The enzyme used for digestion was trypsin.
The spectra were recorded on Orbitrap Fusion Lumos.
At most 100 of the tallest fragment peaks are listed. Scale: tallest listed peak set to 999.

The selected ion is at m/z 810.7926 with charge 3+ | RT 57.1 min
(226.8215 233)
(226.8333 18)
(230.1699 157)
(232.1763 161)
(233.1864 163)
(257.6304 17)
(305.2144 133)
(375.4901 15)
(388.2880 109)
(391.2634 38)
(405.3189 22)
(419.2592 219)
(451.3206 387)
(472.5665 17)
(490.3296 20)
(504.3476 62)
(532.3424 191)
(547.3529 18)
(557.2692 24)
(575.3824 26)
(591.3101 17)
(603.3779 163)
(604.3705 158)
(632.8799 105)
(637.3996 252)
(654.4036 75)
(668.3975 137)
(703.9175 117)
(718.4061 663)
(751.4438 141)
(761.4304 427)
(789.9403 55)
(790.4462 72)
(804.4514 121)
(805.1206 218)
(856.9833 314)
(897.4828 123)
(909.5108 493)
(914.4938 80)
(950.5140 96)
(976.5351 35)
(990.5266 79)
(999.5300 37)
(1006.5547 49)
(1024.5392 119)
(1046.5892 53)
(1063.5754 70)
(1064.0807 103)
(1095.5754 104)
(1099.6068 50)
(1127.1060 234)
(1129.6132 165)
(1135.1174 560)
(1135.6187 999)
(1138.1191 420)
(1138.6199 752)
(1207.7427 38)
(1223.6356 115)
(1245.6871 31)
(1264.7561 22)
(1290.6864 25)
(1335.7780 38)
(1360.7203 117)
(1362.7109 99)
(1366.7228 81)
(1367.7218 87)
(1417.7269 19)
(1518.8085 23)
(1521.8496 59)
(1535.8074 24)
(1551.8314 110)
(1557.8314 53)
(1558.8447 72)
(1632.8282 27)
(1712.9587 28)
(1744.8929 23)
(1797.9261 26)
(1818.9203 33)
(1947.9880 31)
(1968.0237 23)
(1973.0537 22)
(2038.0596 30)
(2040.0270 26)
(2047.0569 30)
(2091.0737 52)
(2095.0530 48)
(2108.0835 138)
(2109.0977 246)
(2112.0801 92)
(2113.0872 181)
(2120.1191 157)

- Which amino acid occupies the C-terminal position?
  Residue: lysine (K).

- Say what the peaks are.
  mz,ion
305.2144,tag ion
391.2634,a(1)
419.2592,b(1)
451.3206,y(1)
490.3296,GK(tmtpro) internal
504.3476,a(2)
532.3424,b(2)
547.3529,GK(tmtpro)G internal
575.3824,a(3)
603.3779,b(3)
604.3705,b(6)++
632.8799,b(7)++
637.3996,y(2)
668.3975,b(8)++
703.9175,b(9)++
718.4061,b(4)
751.4438,y(3)
761.4304,b(10)++
789.9403,b(11)++
790.4462,b(11)++ isotope
805.1206,p-NH3+++
856.9833,y(11)++
897.4828,b(13)++
909.5108,y(5)
914.4938,y(12)++
990.5266,b(14)++
1006.5547,y(14)++
1024.5392,y(6)
1095.5754,y(7)
1223.6356,y(9)
1264.7561,b(7)
1335.7780,b(8)
1521.8496,b(10)
1712.9587,y(11)

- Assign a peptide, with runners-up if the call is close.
  (tmtpro)-NLADGK(tmtpro)GAADGTNWK(tmtpro) (high, 99%)

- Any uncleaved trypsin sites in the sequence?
  Cleavage was missed after K6, for a total of 1.